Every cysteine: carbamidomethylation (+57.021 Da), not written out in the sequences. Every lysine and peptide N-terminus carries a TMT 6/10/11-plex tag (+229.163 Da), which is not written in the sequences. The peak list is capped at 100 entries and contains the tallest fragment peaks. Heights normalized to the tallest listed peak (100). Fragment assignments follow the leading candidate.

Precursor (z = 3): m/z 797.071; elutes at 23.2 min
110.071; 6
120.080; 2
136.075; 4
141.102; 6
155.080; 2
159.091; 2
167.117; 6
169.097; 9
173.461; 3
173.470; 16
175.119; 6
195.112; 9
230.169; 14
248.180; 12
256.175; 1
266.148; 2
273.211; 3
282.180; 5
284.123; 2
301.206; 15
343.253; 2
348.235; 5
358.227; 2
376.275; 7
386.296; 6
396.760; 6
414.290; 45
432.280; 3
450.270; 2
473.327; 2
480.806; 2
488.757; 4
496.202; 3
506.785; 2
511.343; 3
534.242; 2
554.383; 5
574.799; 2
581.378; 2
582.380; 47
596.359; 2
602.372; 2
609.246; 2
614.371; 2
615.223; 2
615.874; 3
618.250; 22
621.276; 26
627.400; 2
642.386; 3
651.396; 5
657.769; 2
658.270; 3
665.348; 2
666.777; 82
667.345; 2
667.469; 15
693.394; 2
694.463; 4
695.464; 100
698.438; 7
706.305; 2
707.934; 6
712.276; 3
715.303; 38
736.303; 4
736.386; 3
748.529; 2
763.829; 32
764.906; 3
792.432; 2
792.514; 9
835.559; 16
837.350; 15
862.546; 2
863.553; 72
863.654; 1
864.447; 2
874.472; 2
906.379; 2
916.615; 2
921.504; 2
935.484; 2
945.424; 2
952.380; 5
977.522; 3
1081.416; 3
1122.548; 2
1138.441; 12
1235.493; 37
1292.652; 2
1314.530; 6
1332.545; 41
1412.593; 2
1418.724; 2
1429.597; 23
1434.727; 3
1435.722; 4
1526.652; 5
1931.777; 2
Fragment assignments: 141.10 int(PA-CO), 155.08 int(PG), 167.12 int(PP-CO), 169.10 int(PA), 175.12 y1, 195.11 int(PP), 230.17 intact tag, 266.15 int(PAP), 273.21 a1, 282.18 int(LPA), 284.12 int(PGE), 301.21 b1, 386.30 a2, 414.29 b2, 450.27 int(PALPA), 496.20 int(PPGED), 511.34 b3, 534.24 y5, 554.38 a4, 582.38 b4, 609.25 y12-H2O^2, 615.22 int(PGEDTD), 618.25 y12^2, 621.28 y6, 657.77 y13-H2O^2, 666.78 y13^2, 667.47 a5, 695.46 b5, 715.30 y14^2, 736.30 y7, 763.83 y15^2, 792.51 b6, 835.56 a7, 837.35 y8, 863.55 b7, 952.38 y9, 1081.42 y10, 1138.44 y11, 1235.49 y12, 1314.53 y13-H2O, 1332.55 y13, 1429.60 y14, 1526.65 y15
Possible identities: {"ALPALPAPPPPGEDTDSGNGMR": "almost certain"}
PTMs: only the fixed ones
Theoretical neutral mass: 2388.1946 Da
Explained intensity: 81%
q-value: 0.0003
Order taken from the database: G18-M21
Probable co-eluting peptide: KVSIEAGSALIQACEK [z=3] - 376.28 y1, 665.35 y3, 736.39 y4, 864.45 y5, 977.52 y6

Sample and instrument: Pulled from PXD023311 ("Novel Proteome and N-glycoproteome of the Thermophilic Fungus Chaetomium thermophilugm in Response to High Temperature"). Organism(s): Thermochaetoides thermophila. Sample details: strain: CGMCC 3.17990; material: mycelium; medium: CCM medium; time: 3 days growth; temperature: 30, 50 and 55 °C mixed in one TMT set; fraction: 13. The proteins were cleaved with trypsin. The instrument in this experiment was Q Exactive Plus; ions were fragmented by HCD.